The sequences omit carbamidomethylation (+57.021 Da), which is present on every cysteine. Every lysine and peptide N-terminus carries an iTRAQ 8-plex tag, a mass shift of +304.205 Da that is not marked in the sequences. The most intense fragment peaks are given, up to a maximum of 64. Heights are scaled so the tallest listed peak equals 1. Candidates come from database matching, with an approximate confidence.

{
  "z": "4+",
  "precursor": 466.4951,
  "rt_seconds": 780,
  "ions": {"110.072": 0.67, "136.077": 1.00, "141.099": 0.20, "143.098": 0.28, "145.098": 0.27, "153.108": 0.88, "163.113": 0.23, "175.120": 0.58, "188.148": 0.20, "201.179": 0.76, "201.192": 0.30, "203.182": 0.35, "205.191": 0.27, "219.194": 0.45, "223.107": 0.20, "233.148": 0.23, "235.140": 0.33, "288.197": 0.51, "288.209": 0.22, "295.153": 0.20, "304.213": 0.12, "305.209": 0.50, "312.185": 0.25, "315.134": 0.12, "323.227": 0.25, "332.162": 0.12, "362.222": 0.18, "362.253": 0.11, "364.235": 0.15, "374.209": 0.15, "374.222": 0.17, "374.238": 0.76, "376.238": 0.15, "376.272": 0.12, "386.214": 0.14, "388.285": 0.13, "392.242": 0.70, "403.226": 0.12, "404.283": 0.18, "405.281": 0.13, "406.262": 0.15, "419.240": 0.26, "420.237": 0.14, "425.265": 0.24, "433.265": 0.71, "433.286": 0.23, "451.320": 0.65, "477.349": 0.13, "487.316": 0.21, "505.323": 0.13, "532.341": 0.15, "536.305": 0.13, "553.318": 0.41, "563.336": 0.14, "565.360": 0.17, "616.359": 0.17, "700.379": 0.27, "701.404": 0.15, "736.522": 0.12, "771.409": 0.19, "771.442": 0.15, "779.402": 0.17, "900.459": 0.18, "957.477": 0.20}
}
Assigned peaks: y1 = 175.120; y2 = 312.185; y3 = 425.265; y4 = 553.318; y5 = 700.379; y6 = 771.442; y6++ = 386.214; y7 = 900.459; y8 = 957.477; b1 = 392.242; b2 = 505.323; y2-NH3 = 295.153; y4-NH3 = 536.305; b2-H2O = 487.316; a1 = 364.235; a2 = 477.349; immonium H = 110.072; whole tag = 305.209
Top hit: SLSGEQGEAFQLHR (99%)
Mods: only the fixed ones
Formula: C73[13C]7H127N24[15N]O26
Precursor mass error: -4.1 ppm
Share of listed intensity explained: 29%
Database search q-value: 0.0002
Protein: B30.2/SPRY domain-containing protein (Ahy_A03g015836, A0A445E1L0)
Species: Arachis hypogaea
Neutral mass: 1861.951 Da
Order taken from the database: S3-Q6

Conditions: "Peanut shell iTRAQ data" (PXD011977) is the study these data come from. Taxonomy: Arachis hypogaea. Sample conditions: run type: fraction series; material: shell; extract: high-pH reversed-phase peptide fraction; itraq channels: mixed treatment conditions. The protein sample was treated with trypsin for digestion. Acquisition instrument: TripleTOF 5600.